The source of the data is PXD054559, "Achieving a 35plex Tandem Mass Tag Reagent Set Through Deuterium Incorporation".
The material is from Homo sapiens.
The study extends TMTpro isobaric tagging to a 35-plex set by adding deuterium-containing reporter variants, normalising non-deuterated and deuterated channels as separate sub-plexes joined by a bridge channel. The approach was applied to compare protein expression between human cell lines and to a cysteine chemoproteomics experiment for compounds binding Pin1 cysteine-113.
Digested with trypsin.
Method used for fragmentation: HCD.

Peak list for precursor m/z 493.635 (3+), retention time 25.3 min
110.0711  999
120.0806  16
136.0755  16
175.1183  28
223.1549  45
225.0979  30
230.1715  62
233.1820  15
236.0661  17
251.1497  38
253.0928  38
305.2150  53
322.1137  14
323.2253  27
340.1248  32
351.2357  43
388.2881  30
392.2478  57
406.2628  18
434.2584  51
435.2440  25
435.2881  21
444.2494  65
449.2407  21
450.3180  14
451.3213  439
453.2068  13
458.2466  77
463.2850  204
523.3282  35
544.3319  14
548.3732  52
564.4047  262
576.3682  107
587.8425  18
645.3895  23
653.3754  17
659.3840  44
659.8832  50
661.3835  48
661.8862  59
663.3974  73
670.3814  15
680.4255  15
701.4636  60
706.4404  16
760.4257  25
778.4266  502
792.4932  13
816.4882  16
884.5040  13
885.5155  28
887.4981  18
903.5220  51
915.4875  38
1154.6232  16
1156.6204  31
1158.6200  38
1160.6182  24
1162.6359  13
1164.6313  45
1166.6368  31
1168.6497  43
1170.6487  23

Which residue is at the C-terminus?
That is lysine (K).

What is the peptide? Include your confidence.
[+304.2071]-SAISDHLK[+304.2071]
ID confidence: confident, 99%

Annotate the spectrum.
mz,ion
451.3213,y1
564.4047,y2
701.4636,y3
351.2357,y3++
816.4882,y4
903.5220,y5
392.2478,b1
463.2850,b2
576.3682,b3
663.3974,b4
778.4266,b5
915.4875,b6
458.2466,b6++
885.5155,y5-H2O
645.3895,b4-H2O
449.2407,b6-H2O++
435.2881,a2
548.3732,a3
223.1549,int(HL-CO)
225.0979,int(DH-CO)
251.1497,int(HL)
253.0928,int(DH)
322.1137,int(SDH-H2O)
340.1248,int(SDH)
453.2068,int(ISDH)
110.0711,imm(H)
305.2150,cleaved tag

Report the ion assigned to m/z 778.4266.
The identity of the m/z 778.4266 peak is b5: the first 5 residues (SAISD), charge 1+.

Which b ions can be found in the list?
b1, b2, b3, b4, b5 and b6.